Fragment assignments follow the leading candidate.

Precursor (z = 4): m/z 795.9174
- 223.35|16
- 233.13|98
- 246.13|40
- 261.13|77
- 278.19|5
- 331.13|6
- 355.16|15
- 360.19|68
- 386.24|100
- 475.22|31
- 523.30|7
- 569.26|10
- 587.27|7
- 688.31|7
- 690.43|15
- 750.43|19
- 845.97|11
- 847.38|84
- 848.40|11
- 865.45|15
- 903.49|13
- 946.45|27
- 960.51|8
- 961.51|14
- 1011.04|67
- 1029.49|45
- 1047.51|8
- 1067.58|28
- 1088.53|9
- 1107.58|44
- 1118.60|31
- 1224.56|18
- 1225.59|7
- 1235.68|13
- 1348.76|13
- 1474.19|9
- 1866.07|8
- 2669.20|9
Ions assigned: y4 386.24, y5 523.30, y7 750.43, y8 865.45, y10 1107.58, y11 1235.68, y12 1348.76, y16++ 845.97, y17++ 903.49, y18++ 960.51, y19++ 1011.04, y20++ 1067.58, b2 261.13, b3 360.19, b4 475.22, b8 847.38, b9 946.45, b10 1047.51, y9-NH3 961.51, b10-H2O 1029.49, a2 233.13, int TND 331.13
Peptide call: M[+15.9949]LVDSLGDVTITNDGATILKEIDVQHPAAK (high)
Molecular formula: C137H230N36O48S | Error: +0.7 ppm | Explained intensity: 79% | Bond coverage: 17 of 29 | Order not shown by the fragments: M1-L2, S5-D8, G15-I18, E21-I22, V24-Q25, P27-K30

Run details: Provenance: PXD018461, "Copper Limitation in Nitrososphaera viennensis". Sample from Nitrososphaera viennensis EN76. Conditions of this sample: strain: EN76; material: cells; treatment: copper limitation (TETA chelator); time: 13 days; extract: TRIzol protein extract. For digestion, trypsin was used. MS instrument: Q Exactive Plus. The peak lists were processed by MaxQuant, which moves fragments of known charge to their 1+ m/z.